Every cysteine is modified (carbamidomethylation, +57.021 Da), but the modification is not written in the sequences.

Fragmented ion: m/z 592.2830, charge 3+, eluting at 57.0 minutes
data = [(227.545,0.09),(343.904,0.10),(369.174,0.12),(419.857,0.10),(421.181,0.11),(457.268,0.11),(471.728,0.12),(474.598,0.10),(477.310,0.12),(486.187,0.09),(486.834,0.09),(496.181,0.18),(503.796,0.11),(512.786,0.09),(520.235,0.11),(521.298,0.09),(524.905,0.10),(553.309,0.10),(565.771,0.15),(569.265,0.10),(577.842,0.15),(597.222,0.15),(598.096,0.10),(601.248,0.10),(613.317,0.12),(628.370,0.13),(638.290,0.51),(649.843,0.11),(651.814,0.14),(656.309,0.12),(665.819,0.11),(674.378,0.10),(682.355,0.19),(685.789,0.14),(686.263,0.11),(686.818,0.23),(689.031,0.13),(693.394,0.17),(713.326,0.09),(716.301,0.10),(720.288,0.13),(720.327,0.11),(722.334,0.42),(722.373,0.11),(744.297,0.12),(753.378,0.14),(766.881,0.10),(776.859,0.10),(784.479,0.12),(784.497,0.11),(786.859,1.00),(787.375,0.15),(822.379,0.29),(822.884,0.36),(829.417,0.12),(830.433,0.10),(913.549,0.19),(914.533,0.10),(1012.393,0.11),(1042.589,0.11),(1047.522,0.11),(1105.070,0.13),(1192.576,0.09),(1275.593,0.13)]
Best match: DQHDTFFLRDPAEAL, 99%
Elemental formula: C79H115N21O26
Explained intensity: 39%
Bonds covered: 8 of 14
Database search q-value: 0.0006
Protein's organism: Homo sapiens
Termini: one end was not made by the enzyme
What each peak is: b4 at 496.181; b5 at 597.222; b10^2 at 638.290; b11^2 at 686.818; b12-H2O^2 at 713.326; a6 at 716.301; b12^2 at 722.334; b6 at 744.297; y7-H2O at 753.378; b13^2 at 786.859; b14^2 at 822.379; b14^2+i at 822.884; b10 at 1275.593

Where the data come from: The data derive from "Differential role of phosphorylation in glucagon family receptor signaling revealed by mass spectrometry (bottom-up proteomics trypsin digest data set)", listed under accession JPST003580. The sample comes from Homo sapiens. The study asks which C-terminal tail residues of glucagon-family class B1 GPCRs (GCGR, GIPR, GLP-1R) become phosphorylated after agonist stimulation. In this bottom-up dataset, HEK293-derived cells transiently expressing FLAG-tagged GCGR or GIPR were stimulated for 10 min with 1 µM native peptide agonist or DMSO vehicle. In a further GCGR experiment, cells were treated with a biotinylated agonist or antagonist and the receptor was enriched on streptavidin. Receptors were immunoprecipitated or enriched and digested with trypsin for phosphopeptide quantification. Conditions of this sample: strain: FreeStyle 293-F; material: cells; treatment: glucagon (1-29); dose: 1 µM; time: 10 min. Proteins were digested with trypsin.